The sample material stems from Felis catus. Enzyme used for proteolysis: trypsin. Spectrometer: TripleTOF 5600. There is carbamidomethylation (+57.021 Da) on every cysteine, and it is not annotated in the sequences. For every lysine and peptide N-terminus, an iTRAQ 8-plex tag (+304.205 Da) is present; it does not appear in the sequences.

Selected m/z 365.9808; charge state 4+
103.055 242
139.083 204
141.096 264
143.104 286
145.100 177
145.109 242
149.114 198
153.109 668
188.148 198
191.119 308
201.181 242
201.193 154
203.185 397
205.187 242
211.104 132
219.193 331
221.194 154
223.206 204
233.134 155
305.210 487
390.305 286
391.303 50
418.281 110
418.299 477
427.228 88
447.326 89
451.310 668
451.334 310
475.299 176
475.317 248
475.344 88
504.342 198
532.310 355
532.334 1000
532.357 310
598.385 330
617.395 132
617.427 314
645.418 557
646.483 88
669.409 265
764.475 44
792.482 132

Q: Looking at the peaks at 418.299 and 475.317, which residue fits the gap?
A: Gap: 57.018 | Match: glycine (G) | Residue mass: 57.021

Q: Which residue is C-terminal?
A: Lysine, K.

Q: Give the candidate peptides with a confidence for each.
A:
1. IGGIFAFK (0.99)

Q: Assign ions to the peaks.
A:
451.310,y1
598.385,y2
669.409,y3
418.299,b1
475.317,b2
532.334,b3
645.418,b4
792.482,b5
390.305,a1
447.326,a2
504.342,a3
617.427,a4
305.210,intact tag